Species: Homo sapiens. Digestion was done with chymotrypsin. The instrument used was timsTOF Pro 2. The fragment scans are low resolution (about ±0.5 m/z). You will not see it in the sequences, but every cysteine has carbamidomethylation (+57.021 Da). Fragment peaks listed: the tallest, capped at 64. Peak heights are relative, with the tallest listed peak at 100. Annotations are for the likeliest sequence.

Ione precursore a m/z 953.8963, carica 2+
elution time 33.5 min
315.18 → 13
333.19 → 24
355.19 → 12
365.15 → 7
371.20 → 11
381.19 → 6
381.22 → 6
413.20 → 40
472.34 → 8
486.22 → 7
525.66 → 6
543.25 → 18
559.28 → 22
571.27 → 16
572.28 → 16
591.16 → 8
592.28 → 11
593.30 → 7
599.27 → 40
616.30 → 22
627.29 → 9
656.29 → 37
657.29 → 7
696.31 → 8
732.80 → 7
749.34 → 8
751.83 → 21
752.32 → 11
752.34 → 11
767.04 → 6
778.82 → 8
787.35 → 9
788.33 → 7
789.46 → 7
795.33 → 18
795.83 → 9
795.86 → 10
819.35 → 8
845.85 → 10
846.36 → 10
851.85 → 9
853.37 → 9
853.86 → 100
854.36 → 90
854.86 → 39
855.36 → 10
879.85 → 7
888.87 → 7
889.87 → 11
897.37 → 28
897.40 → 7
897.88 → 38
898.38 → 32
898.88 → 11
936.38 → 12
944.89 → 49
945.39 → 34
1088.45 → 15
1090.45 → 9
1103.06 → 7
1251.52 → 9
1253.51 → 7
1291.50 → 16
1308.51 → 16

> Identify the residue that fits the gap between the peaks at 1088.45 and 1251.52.
Difference 163.07, in line with tyrosine (Y) (residue mass 163.06).

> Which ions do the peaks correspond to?
y2-H2O 315.18, y2 333.19, b4 413.20, y4 559.28, a5 571.27, b5 599.27, y5 616.30, b6 656.29, b6 13C 657.29, b7 819.35, b15 2+ 851.85, y14 2+ 853.86, y15 2+ 897.37, precursor-H2O 2+ 944.89, y9 1088.45, y10 1251.52, b11 1291.50, y11 1308.51

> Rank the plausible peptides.
(ac)-ASPDWGYDDKNGPEQW
Est. probability: 0.99
Alternatives: n/a

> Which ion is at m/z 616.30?
The ion y5 accounts for m/z 616.30: the last 5 residues (GPEQW), charge 1+.

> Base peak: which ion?
m/z 853.86 = y14 2+; the last 14 residues (PDWGYDDKNGPEQW), charge 2+.

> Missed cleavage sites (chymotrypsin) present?
The count is 2, after W5 and Y7.